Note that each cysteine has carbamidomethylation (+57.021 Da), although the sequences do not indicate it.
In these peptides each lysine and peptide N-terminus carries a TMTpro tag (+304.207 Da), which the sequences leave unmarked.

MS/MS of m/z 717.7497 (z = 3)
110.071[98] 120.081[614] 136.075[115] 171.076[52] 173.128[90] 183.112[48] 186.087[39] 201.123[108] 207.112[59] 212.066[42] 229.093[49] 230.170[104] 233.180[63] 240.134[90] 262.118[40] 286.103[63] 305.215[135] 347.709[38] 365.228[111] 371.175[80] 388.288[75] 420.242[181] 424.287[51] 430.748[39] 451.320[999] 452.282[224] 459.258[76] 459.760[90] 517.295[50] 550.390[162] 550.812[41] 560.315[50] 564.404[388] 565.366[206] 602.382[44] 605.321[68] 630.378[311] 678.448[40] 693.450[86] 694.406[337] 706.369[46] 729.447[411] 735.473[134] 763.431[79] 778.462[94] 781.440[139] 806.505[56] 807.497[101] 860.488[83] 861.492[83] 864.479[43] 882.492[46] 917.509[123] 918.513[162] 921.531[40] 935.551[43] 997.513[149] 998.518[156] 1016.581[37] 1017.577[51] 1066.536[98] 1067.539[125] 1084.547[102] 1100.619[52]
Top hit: DPIVMGVTVEAGQVK (confidence 99%)
Mods: only the fixed ones
Monoisotopic mass: 2150.2266 Da
Error: +0.3 ppm
Matched intensity: 36%
Bond coverage: 13 of 14
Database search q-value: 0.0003
From protein: Eukaryotic translation initiation factor 5B (EIF5B, O60841)
Residues: 1106-1120
Protein's organism: Homo sapiens
Neutral mass: 2150.227 Da
Assigned peaks:
y1: 451.320
b4: 729.447
b3: 630.378
b1: 420.242
y2: 550.390
tag ion: 305.215
y4: 735.473
b6: 917.509
b5 M+1: 861.492
b5: 860.488
y5: 806.505
b2: 517.295
a3: 602.382
y6: 935.551
y3: 678.448
b7: 1016.581

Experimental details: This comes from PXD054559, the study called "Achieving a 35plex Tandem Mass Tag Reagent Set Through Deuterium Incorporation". The biological source of the sample is Homo sapiens. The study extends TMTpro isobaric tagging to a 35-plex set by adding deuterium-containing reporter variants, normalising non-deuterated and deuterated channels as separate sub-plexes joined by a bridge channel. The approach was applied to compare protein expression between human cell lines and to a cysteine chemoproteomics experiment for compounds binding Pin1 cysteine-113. Recorded for this sample: material: cells. Proteolytic enzyme: trypsin. How were the ions fragmented? By HCD.